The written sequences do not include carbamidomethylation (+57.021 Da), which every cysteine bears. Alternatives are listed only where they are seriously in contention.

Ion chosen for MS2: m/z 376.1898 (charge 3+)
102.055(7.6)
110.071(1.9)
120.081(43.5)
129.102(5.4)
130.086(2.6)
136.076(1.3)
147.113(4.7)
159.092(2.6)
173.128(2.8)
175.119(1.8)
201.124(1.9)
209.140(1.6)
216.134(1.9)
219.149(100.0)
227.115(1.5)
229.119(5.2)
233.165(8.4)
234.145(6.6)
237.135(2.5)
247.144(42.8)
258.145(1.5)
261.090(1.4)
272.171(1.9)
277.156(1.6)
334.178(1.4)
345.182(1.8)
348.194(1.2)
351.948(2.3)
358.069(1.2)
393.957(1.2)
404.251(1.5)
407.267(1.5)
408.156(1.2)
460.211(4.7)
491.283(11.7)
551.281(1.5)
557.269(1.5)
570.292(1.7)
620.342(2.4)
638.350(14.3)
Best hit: SRTDPM[+31.9898]FLK - leaning
Precursor neutral mass: 1125.548 Da
Fragment ions:
* 120.081 = F immonium
* 129.102 = y1-H2O
* 130.086 = y1-NH3
* 147.113 = y1
* 227.115 = b2-NH3
* 334.178 = y5 2+
* 345.182 = b3
* 407.267 = y3
* 408.156 = internal PM[+31.9898]F
* 460.211 = b4
* 557.269 = b5
* 570.292 = y4

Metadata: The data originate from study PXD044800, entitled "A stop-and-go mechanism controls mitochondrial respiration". The origin of the sample is Saccharomyces cerevisiae. Proteins were proteolysed with trypsin. Data acquired on Orbitrap Exploris 480.